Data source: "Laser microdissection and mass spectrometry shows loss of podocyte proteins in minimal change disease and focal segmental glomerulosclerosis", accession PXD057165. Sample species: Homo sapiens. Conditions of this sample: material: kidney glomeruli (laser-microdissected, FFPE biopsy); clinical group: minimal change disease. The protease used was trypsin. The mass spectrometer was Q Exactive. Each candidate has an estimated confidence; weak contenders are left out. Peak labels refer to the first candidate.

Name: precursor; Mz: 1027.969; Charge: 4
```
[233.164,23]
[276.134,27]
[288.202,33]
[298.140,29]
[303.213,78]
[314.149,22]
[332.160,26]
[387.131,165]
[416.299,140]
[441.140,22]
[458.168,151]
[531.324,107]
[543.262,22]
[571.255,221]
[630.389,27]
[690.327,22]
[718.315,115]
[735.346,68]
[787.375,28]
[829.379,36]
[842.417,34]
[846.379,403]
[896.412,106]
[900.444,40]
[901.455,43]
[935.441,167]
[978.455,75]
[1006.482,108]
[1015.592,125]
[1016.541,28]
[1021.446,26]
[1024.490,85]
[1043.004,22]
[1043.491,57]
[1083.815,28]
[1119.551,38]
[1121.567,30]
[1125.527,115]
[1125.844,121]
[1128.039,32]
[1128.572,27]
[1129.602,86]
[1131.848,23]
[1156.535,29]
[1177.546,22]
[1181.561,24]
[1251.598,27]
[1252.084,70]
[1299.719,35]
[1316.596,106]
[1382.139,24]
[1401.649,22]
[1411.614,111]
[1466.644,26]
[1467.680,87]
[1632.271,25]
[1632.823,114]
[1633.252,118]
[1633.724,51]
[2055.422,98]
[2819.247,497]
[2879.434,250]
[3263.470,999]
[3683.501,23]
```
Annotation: 303.21 -> y2+ +RK, 416.30 -> y3+ +I, 531.32 -> y4+ +D, 630.39 -> y5+ +V, 896.41 -> y7+ +C[Trioxidation]D, 1024.49 -> y8+ +K, 735.35 -> y12++, 1043.00 -> y17++, 1128.04 -> y19++ +GI, 1251.60 -> y21++ +SC[Carbamidomethyl], 2819.25 -> y24+ +GME, 1466.64 -> y25++ +L, 3263.47 -> y28+ +PSF, 1632.27 -> y28++, 387.13 -> b3+ +C[Carbamidomethyl]PE, 458.17 -> b4+ +A, 571.26 -> b5+ +L, 718.32 -> b6+ +F, 846.38 -> b7+ +Q, 1177.55 -> b10+ +PSF, 1006.48 -> y8-H2O+, 1119.55 -> y19-NH3++, 543.26 -> a5+, 690.33 -> a6+, 276.13 -> int FQ, 298.14 -> int PEA, 314.15 -> int PSF-H2O, 332.16 -> int PSF
ID: C[Carbamidomethyl]PEALFQPSFLGMESC[Carbamidomethyl]GIHETTFNSIMKC[Trioxidation]DVDIRK
Posterior probability: 0.85
Mods: carbamidomethylation on C1, carbamidomethylation on C16 and trioxidation on C29 | Elemental formula: C175H274N46O58S5 | Theoretical neutral mass: 4107.8509 Da | Intensity explained: 61% | Backbone bonds with an ion: 17 of 34 | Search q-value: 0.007 | Precursor neutral mass: 4107.847 Da